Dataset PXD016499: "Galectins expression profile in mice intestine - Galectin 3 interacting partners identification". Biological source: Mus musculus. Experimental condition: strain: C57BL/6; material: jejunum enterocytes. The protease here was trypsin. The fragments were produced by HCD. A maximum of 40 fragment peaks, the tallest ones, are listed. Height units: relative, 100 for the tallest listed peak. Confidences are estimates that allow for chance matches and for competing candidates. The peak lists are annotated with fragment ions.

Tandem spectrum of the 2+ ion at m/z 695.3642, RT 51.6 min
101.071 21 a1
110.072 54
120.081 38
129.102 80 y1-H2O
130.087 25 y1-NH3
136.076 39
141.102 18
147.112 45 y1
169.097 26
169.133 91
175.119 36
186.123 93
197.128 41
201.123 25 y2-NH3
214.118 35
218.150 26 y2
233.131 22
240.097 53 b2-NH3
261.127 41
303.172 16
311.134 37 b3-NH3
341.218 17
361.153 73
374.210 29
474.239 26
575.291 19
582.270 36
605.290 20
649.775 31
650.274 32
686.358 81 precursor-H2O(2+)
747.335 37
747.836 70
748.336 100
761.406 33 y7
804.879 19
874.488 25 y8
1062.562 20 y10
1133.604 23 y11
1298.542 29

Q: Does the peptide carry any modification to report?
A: None to report.

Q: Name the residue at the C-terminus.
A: Lysine, symbol K.

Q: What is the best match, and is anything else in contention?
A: QQASTLSDIEVAK (confidence 99%)

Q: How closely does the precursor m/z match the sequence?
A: Calculated m/z 695.3646 implies an error of -0.6 ppm.

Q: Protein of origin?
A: E3 ubiquitin-protein ligase TRIM65 (Trim65, Q8BFW4), residues 196 to 208.